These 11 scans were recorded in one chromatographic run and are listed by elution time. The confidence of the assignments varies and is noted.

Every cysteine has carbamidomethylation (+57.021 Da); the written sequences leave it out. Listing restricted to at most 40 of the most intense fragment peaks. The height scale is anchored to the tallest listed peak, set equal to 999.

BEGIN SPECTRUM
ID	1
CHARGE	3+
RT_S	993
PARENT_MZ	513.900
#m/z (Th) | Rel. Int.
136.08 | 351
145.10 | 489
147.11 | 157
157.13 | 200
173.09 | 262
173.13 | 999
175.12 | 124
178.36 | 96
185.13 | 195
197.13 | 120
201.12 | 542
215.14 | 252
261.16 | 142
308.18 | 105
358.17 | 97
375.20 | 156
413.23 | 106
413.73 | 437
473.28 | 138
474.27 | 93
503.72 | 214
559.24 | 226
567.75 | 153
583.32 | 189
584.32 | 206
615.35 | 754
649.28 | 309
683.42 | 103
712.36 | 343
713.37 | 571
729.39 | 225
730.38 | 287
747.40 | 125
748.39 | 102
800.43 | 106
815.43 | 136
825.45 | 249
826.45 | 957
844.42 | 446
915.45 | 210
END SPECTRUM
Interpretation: EIYQNADEDMRR
Confidence: fairly high
Explained peaks: imm. Y 136.08, y10^2 649.28, a2 215.14, y9-17^2 559.24, y8^2 503.72, y9^2 567.75, y1 175.12

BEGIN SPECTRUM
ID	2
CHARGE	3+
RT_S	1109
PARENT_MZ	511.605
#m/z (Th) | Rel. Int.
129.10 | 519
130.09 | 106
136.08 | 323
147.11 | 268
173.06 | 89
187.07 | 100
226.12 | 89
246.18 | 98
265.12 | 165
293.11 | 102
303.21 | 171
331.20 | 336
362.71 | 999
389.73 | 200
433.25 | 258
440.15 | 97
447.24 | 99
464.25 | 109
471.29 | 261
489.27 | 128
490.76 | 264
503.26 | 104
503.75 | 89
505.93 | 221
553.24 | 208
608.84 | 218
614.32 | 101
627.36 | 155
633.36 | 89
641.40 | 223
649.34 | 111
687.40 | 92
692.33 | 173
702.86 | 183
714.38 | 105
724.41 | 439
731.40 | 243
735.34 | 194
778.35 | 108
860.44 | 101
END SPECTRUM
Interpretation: KGEELLKAEEMGAK
Confidence: low
Explained peaks: y1-18 129.10, y1 147.11, prec-17^3 505.93, y7 735.34, y13^2 702.86, y1-17 130.09

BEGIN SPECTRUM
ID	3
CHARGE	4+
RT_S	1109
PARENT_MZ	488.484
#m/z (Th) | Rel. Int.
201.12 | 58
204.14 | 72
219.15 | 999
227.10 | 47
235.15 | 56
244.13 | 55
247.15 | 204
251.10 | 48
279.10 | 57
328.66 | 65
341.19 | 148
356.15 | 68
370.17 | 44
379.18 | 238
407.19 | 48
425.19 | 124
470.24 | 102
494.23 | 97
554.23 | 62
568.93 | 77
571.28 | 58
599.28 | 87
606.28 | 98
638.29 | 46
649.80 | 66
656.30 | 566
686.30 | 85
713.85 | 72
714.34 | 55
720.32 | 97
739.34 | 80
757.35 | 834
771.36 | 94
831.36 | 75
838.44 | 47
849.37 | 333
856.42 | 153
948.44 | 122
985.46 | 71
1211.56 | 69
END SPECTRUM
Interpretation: FVYDKSPEEVTGEEHGK
Confidence: high
Explained peaks: a2 219.15, y7 757.35, y6 656.30, y7^2 379.18, b2 247.15, y8 856.42, y3 341.19, y4 470.24, y11^2 606.28, int YDKS 494.23, y14^2 771.36, y5 599.28, y7-18 739.34, y15^3 568.93, y2 204.14, y13^2 713.85, y9 985.46, y11 1211.56, int PEE 356.15, y12^2 649.80, y6^2 328.66, int VT 201.12, int YD 279.10, int DK 244.13, int YDK 407.19, int YD-28 251.10, int PE 227.10, y6-18 638.29, y7-18^2 370.17

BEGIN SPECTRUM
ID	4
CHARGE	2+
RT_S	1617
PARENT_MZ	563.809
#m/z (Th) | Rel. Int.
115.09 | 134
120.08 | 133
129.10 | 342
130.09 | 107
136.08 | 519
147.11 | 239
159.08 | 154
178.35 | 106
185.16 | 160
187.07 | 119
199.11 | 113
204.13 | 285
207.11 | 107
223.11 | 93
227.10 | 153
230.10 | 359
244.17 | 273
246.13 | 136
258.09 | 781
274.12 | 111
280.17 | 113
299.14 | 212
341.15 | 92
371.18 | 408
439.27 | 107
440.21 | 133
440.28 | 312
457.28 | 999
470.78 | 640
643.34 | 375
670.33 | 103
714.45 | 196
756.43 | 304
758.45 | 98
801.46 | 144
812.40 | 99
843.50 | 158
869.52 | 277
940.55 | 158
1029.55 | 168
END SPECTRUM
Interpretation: GEPENVVALAK
Confidence: fairly high
Explained peaks: y9^2 470.78, y1-18 129.10, y1 147.11, y7 714.45, y8 843.50, y9 940.55, a2 159.08, b2 187.07, y1-17 130.09

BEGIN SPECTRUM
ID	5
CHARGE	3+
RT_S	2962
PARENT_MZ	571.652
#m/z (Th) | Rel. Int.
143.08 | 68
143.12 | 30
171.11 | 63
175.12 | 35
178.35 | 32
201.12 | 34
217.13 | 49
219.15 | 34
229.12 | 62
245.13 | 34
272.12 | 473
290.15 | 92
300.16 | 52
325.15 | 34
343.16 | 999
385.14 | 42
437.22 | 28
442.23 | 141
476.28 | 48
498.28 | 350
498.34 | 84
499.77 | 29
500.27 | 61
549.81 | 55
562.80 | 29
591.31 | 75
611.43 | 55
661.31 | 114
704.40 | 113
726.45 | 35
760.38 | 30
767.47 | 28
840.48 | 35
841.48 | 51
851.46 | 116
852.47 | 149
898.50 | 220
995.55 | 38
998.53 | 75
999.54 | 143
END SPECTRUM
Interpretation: ELKVELAGLVGSGPMGR
Confidence: fairly high
Explained peaks: y7 661.31, b8 840.48, y1 175.12, y8 760.38
Probable co-eluting peptide: FPGDDIPIIR, 2+, precursor 571.81. Ions: b2 245.13, y5 611.43, y6 726.45, y7 841.48, y8 898.50, y9 995.55

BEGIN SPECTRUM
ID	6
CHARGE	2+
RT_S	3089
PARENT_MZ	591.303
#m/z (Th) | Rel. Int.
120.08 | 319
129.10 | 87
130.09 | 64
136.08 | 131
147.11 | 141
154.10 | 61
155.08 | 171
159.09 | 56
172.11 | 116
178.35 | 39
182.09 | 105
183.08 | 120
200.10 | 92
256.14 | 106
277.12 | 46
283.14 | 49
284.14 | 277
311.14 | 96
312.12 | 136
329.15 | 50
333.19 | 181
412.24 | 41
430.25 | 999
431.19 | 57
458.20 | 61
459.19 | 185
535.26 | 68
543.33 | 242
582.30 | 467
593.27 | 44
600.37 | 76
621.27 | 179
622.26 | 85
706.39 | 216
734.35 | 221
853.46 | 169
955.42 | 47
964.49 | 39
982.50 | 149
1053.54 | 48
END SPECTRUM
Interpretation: QAEFYLPWK
Confidence: high
Explained peaks: y3 430.25, prec-18^2 582.30, imm. F 120.08, int PW 284.14, y4 543.33, b6-18 734.35, y5 706.39, b4-17 459.19, y2 333.19, b5-18 621.27, y6 853.46, y7 982.50, y1 147.11, b3-17 312.12, imm. Y 136.08, b2-17 183.08, a2 172.11, int PW-28 256.14, b2-18 182.09, b3-18 311.14, b2 200.10, y1-18 129.10, y1-17 130.09, b4-18 458.20, imm. W 159.09, b3 329.15, y8 1053.54, int EF 277.12, y3-18 412.24, y7-18 964.49

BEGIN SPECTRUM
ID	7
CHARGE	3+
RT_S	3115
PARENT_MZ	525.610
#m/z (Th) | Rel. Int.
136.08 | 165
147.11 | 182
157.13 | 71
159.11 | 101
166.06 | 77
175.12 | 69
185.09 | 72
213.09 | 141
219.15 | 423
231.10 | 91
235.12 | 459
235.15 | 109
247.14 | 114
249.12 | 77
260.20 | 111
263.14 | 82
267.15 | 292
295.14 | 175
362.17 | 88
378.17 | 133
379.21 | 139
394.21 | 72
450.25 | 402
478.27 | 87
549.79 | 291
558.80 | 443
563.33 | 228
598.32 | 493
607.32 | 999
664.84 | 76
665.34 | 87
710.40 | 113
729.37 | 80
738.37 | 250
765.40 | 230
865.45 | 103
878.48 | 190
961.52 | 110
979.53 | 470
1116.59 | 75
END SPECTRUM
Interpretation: VFDPHTITWSMLK
Confidence: fairly high
Explained peaks: y10^2 607.32, y10-18^2 598.32, y8 979.53, int PH 235.12, y9^2 558.80, a2 219.15, y9-18^2 549.79, y12^2 738.37, y6 765.40, y7 878.48, y1 147.11, int DP 213.09, b2 247.14, y2 260.20, y8-18 961.52, b3 362.17, y11^2 13C 665.34, y4 478.27, y12-18^2 729.37, y11^2 664.84, y9 1116.59, int DP-28 185.09

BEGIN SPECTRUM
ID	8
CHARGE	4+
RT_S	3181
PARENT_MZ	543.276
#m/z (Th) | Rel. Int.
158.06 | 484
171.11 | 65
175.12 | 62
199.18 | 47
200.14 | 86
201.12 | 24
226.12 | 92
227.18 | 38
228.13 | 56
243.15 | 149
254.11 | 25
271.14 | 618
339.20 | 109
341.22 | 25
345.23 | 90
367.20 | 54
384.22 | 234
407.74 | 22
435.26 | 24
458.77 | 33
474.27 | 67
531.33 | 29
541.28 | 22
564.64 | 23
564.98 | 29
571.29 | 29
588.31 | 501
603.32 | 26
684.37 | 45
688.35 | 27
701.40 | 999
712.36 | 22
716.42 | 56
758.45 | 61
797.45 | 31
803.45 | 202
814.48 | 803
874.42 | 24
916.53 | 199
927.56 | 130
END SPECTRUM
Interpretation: ESFDFRPGMMTINLDLKR
Confidence: low
Explained peaks: y3-17^2 200.14, y1 175.12, y6 758.45, y14^3 13C 564.98, y4 531.33, y14^3 564.64

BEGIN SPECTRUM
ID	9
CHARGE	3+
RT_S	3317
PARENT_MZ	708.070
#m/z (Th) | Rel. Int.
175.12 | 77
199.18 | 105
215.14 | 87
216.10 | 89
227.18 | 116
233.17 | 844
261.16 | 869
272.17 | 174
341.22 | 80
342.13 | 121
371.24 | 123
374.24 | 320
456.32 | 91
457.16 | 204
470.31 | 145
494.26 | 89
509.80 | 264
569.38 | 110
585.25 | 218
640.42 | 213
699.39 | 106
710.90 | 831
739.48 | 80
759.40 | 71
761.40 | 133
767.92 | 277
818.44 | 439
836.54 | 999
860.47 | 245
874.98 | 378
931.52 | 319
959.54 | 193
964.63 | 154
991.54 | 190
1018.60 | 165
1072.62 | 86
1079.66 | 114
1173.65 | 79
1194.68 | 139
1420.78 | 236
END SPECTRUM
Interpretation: LFLLTNPEDDKPVAVVVPR
Confidence: high
Explained peaks: y8 836.54, b2 261.16, a2 233.17, y13^2 710.90, y15^2 818.44, y16^2 874.98, b3 374.24, y17^2 931.52, y14^2 767.92, y13 1420.78, int PEDDK 585.25, y6 640.42, int PEDD 457.16, y2 272.17, y9 964.63, y4 470.31, y11 1194.68, y3 371.24, int PED 342.13, int LL 227.18, y10 1079.66, y5 569.38, int LL-28 199.18, int TN 216.10, int LT 215.14, y7 739.48, y1 175.12, y14-17^2 759.40

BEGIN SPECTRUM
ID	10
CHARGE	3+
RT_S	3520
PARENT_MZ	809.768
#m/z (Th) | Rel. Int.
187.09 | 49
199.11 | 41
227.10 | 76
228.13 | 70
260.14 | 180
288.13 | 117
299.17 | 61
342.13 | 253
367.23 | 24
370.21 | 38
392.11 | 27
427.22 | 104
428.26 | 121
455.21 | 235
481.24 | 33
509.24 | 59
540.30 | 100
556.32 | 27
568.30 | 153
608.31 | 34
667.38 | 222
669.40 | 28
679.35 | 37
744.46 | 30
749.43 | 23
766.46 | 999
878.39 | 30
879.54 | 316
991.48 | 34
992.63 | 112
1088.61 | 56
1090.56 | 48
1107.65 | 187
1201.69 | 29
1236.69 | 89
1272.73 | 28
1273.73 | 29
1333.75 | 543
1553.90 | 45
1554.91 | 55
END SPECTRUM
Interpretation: LNAAICCAPALALGTWGLLEGKK
Confidence: fairly high
Explained peaks: b2 228.13, b3 299.17, y10 1088.61, y15 13C 1554.91, y15 1553.90, b4 370.21, y7 744.46, y11 1201.69, y12 13C 1273.73, y12 1272.73

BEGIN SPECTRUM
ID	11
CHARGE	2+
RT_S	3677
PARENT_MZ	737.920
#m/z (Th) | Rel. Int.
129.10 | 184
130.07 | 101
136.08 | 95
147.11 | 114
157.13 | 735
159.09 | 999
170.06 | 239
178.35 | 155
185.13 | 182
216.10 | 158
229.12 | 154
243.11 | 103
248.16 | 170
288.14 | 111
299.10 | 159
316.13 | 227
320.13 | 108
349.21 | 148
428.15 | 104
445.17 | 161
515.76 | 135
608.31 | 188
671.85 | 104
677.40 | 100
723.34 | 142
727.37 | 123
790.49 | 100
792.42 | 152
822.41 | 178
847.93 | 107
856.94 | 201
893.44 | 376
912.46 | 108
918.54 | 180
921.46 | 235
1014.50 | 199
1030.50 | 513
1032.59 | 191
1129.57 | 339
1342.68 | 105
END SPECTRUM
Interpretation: VETLNQILEFLR
Confidence: fairly high
Explained peaks: y8 1032.59, y7 918.54, b2 229.12, y5 677.40, y6 790.49

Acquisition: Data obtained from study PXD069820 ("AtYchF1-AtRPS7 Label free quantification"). Sample from Arabidopsis thaliana. Experimental condition: material: whole seedlings; time: 11 days old. The proteins had been digested by trypsin. Instrument used: Orbitrap Fusion Lumos. Fragmentation used: HCD.